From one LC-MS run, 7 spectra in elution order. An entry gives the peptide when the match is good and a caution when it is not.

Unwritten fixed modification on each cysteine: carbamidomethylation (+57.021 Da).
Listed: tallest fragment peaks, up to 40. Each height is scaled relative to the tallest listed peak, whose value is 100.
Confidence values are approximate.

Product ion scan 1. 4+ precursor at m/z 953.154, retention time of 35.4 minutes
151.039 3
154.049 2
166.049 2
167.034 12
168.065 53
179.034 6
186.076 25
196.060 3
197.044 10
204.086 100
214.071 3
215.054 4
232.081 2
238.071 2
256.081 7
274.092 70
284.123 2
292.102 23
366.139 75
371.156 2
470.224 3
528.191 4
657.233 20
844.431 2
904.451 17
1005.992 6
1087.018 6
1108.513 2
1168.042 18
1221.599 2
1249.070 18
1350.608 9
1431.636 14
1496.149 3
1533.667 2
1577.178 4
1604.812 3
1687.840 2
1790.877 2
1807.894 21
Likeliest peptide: no peptide assigned
Measured neutral mass: 3808.587 Da

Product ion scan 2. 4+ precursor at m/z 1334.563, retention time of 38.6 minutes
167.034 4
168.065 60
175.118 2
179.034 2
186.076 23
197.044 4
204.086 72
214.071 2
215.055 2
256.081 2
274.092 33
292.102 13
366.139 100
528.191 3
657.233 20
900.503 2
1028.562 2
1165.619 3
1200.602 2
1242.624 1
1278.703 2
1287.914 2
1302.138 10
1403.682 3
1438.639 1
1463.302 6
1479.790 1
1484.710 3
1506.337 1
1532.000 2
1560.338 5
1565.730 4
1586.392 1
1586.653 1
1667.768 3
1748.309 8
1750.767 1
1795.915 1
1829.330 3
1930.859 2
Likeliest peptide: FN[+2935.0368]LTETSEAEIHQSFQHLLR
Confidence: 0.90
Monoisotopic mass: 5334.2238 Da
Measured neutral mass: 5334.223 Da
Order taken from the database: F1-E5, T6-E10, S14-L19
Assigned peaks: 168.065: oxonium HexNAc-2H2O, 175.118: y1, 186.076: oxonium HexNAc-H2O, 204.086: oxonium HexNAc, 274.092: oxonium NeuAc-H2O, 292.102: oxonium NeuAc, 366.139: oxonium HexHexNAc, 528.191: oxonium Hex2HexNAc, 657.233: oxonium HexHexNAcNeuAc, 900.503: y7, 1028.562: y8, 1165.619: y9, 1200.602: Y0++, 1278.703: y10, 1302.138: Y1++, 1403.682: Y2++, 1484.710: Y3++, 1565.730: Y4++, 1795.915: y15

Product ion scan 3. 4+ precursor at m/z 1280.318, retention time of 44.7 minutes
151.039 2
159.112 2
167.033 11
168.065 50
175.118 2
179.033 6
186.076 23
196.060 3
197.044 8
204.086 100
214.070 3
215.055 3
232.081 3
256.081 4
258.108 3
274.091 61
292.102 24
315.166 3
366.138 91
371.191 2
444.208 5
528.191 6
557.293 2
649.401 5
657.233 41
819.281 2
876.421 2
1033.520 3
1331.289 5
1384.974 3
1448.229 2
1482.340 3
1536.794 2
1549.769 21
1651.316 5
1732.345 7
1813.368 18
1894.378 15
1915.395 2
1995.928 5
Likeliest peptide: SVQEIQATFFYFTPNKTEDTIFLR plus an N-glycan near 2223 Da; its composition is open
Confidence: 0.90
Measured neutral mass: 5117.243 Da
Assigned peaks: 159.112: a2, 168.065: oxonium HexNAc-2H2O, 175.118: y1, 186.076: oxonium HexNAc-H2O, 204.086: oxonium HexNAc, 258.108: internal-QE, 315.166: b3, 366.138: oxonium HexHexNAc, 371.191: internal-QEI, 444.208: b4, 528.191: oxonium Hex2HexNAc, 557.293: b5, 649.401: y5, 1033.520: Y1+++, 1448.229: Y0++, 1549.769: Y1++, 1651.316: Y2++, 1732.345: Y3++, 1813.368: Y4++, 1894.378: Y5++

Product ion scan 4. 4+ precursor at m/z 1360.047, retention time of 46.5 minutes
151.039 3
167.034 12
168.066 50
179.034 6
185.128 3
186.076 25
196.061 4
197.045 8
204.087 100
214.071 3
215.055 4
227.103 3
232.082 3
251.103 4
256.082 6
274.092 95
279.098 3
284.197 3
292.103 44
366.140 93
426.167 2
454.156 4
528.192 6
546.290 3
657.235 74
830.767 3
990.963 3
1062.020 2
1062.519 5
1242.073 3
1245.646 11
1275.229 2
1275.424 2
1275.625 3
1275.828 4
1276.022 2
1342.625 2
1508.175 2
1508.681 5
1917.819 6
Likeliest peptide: unassigned
Measured neutral mass: 5436.159 Da

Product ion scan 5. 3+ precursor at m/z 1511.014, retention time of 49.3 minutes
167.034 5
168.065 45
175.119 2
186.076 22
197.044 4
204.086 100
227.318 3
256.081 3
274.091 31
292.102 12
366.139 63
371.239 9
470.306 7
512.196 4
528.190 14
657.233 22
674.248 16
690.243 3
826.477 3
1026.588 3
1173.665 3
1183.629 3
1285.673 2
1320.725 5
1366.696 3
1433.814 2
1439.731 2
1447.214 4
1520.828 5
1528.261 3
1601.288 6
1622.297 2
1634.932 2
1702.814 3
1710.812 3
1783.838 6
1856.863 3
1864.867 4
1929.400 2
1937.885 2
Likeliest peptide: VSNQTLSLFFTVLQDVPVR carrying about 2368 Da of N-glycan of unsettled composition
Confidence: 0.90
Measured neutral mass: 4530.020 Da
Assigned peaks: 168.065: oxonium HexNAc-2H2O, 175.119: y1, 186.076: oxonium HexNAc-H2O, 204.086: oxonium HexNAc, 274.091: oxonium NeuAc-H2O, 292.102: oxonium NeuAc, 366.139: oxonium HexHexNAc, 371.239: y3, 470.306: y4, 512.196: oxonium HexHexNAcFuc, 528.190: oxonium Hex2HexNAc, 657.233: oxonium HexHexNAcNeuAc, 826.477: y7, 1026.588: y9, 1173.665: y10, 1183.629: Y1++, 1320.725: y11, 1433.814: y12, 1447.214: Y4++, 1520.828: y13, 1528.261: Y5++

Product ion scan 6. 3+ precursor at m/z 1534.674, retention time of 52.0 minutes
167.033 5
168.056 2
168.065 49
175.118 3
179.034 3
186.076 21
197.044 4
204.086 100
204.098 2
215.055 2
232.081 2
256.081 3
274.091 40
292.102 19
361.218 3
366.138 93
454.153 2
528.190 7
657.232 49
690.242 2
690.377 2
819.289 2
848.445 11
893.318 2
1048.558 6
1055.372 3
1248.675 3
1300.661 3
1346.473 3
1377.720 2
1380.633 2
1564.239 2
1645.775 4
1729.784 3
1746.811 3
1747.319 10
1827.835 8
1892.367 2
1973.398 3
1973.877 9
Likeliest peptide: GCVLLSYLN[+2204.7724]ETVTVSASLESVR
Confidence: 0.90
Monoisotopic mass: 4600.9982 Da
Measured neutral mass: 4601.000 Da
Order taken from the database: G1-N9, T11-V12, T13-V14, S15-A16, S17-E19, S20-V21
Assigned peaks: 168.065: oxonium HexNAc-2H2O, 175.118: y1, 186.076: oxonium HexNAc-H2O, 204.086: oxonium HexNAc, 274.091: oxonium NeuAc-H2O, 292.102: oxonium NeuAc, 361.218: y3, 366.138: oxonium HexHexNAc, 528.190: oxonium Hex2HexNAc, 657.232: oxonium HexHexNAcNeuAc, 690.377: y6, 848.445: y8, 1048.558: y10, 1248.675: y12, 1300.661: Y1++, 1377.720: y13, 1564.239: Y4++

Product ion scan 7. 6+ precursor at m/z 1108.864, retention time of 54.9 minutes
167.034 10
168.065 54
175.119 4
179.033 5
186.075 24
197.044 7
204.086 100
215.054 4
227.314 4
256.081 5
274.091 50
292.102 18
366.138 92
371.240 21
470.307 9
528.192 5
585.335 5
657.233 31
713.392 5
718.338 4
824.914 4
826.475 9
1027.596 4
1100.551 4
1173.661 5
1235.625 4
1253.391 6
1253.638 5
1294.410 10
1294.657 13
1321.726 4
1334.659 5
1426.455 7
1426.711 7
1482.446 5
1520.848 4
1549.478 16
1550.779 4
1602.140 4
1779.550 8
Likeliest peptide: no confident match
Measured neutral mass: 6647.140 Da

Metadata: Experimental condition: material: plasma. Protein digestion was performed with trypsin. Fragmentation = HCD.